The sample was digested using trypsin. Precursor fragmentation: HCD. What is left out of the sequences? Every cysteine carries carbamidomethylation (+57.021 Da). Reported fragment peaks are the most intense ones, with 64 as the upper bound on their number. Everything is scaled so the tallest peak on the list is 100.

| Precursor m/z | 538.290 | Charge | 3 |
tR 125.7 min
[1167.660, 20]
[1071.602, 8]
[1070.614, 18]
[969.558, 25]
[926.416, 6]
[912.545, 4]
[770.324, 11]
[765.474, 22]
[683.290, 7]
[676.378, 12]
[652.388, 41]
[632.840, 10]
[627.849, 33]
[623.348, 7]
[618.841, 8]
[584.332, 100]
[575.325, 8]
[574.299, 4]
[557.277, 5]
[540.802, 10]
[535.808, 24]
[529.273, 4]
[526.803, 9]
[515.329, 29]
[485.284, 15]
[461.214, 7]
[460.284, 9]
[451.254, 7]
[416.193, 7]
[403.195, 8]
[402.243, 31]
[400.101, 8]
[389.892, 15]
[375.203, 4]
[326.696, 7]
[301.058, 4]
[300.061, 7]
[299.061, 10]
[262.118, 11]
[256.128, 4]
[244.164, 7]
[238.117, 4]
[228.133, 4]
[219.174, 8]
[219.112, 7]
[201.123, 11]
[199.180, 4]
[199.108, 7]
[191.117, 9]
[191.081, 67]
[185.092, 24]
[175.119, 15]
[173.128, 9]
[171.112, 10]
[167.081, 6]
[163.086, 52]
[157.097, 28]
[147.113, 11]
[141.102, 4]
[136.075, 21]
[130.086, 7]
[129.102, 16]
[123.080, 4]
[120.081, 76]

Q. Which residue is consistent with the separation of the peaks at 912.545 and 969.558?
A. Gap 57.013: glycine (G), residue mass 57.021.

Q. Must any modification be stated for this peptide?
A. Yes, as follows: carbamylation on the N-terminus.

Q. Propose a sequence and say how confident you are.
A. [+43.0058]-FAPSPTGFLHLGGLR [0.99]

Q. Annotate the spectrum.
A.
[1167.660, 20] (y11)
[1071.602, 8] (unassigned)
[1070.614, 18] (y10)
[969.558, 25] (y9)
[926.416, 6] (unassigned)
[912.545, 4] (y8)
[770.324, 11] (unassigned)
[765.474, 22] (y7)
[683.290, 7] (unassigned)
[676.378, 12] (y13^2)
[652.388, 41] (y6)
[632.840, 10] (unassigned)
[627.849, 33] (y12^2)
[623.348, 7] (unassigned)
[618.841, 8] (y12-18^2)
[584.332, 100] (y11^2)
[575.325, 8] (y11-18^2)
[574.299, 4] (unassigned)
[557.277, 5] (unassigned)
[540.802, 10] (unassigned)
[535.808, 24] (y10^2)
[529.273, 4] (unassigned)
[526.803, 9] (y10-18^2)
[515.329, 29] (y5)
[485.284, 15] (y9^2)
[461.214, 7] (unassigned)
[460.284, 9] (unassigned)
[451.254, 7] (y13^3)
[416.193, 7] (unassigned)
[403.195, 8] (internal PTGF)
[402.243, 31] (y4)
[400.101, 8] (unassigned)
[389.892, 15] (unassigned)
[375.203, 4] (unassigned)
[326.696, 7] (y6^2)
[301.058, 4] (unassigned)
[300.061, 7] (unassigned)
[299.061, 10] (unassigned)
[262.118, 11] (b2)
[256.128, 4] (internal APS)
[244.164, 7] (unassigned)
[238.117, 4] (internal APS-18)
[228.133, 4] (internal LGG)
[219.174, 8] (unassigned)
[219.112, 7] (unassigned)
[201.123, 11] (unassigned)
[199.180, 4] (unassigned)
[199.108, 7] (internal PT)
[191.117, 9] (unassigned)
[191.081, 67] (b1)
[185.092, 24] (internal PS)
[175.119, 15] (y1)
[173.128, 9] (unassigned)
[171.112, 10] (internal LG)
[167.081, 6] (internal PS-18)
[163.086, 52] (a1)
[157.097, 28] (internal PS-28)
[147.113, 11] (unassigned)
[141.102, 4] (unassigned)
[136.075, 21] (unassigned)
[130.086, 7] (unassigned)
[129.102, 16] (unassigned)
[123.080, 4] (unassigned)
[120.081, 76] (imm. F)